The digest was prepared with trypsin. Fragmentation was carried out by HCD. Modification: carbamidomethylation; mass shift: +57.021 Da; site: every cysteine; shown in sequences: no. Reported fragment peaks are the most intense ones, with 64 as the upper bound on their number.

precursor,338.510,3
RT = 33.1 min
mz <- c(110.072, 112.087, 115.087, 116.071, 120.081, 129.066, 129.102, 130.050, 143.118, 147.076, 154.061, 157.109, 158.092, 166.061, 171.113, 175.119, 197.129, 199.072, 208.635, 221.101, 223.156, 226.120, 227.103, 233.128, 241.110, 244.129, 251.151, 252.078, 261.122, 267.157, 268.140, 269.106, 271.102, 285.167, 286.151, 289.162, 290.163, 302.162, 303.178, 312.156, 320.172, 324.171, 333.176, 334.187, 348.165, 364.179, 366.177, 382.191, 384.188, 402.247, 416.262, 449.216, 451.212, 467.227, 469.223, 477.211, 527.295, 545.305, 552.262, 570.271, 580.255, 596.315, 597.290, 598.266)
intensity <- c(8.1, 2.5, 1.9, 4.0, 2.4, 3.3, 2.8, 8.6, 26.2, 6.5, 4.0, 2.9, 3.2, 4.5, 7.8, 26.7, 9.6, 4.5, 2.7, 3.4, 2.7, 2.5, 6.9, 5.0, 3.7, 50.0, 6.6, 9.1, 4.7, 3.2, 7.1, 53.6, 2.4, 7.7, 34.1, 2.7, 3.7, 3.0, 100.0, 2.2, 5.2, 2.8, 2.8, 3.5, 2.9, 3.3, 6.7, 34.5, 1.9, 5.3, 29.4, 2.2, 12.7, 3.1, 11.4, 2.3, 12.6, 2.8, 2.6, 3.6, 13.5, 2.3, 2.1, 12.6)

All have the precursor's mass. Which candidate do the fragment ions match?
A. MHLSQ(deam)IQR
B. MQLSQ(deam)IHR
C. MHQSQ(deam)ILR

Candidate A. Compare the matched b and y ions: 9 for A, 1 for B and 2 for C.

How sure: good, 90%
Labelled peaks:
y2	303.178
b2	269.106
b3	382.191
y2-NH3	286.151
y3	416.262
y1	175.119
b5-H2O	580.255
b4-H2O	451.212
b5	598.266
y4-H2O	527.295
b4	469.223
H immonium	110.072
y2-H2O	285.167
internal HL	251.151
a2	241.110
a5	570.271
b3-H2O	364.179
y1-NH3	158.092
internal HLSQ(deam)	467.227
y1-H2O	157.109
y4	545.305
y3^2	208.635
internal HL-CO	223.156
R-NH3 immonium	112.087